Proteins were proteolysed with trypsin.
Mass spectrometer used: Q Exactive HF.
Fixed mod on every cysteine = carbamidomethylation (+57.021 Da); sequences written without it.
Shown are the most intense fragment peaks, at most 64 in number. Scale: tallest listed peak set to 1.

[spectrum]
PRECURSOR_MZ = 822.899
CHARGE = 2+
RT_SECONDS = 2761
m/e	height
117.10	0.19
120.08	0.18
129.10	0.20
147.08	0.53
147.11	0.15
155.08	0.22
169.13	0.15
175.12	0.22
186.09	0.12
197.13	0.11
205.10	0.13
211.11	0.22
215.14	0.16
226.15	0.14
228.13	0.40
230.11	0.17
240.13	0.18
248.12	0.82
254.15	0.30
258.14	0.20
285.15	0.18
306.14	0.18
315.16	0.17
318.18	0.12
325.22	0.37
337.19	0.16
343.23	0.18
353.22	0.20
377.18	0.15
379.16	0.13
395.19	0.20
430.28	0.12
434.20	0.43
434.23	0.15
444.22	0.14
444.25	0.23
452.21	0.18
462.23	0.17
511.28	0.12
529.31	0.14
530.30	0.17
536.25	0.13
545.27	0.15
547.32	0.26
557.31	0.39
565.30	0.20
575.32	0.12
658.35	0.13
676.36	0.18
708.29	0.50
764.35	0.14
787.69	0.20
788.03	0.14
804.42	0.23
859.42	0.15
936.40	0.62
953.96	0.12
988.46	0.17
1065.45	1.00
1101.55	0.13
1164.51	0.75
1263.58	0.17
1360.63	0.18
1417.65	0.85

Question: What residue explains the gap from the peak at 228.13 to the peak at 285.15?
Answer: Gap 57.02: glycine (G), residue mass 57.02.

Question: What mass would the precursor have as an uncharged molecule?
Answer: First m/z − 1.00728, then × 2: 1643.783 Da.

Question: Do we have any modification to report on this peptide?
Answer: Negative.

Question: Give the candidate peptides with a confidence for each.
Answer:
#1 VQGPVVELDGDEMTR, very strong

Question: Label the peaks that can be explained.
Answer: 175.12 (y1) | 211.11 (b2-NH3) | 228.13 (b2) | 254.15 (GPV internal) | 285.15 (b3) | 353.22 (GPVV internal) | 536.25 (y4) | 708.29 (y6) | 764.35 (y14-H2O(2+)) | 936.40 (y8) | 1065.45 (y9) | 1164.51 (y10) | 1263.58 (y11) | 1360.63 (y12) | 1417.65 (y13)

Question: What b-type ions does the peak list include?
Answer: b2 and b3.

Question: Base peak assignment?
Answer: Assignment for m/z 1065.45: y9, i.e. the last 9 residues (ELDGDEMTR), charge 1+.

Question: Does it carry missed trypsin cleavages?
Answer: It has none.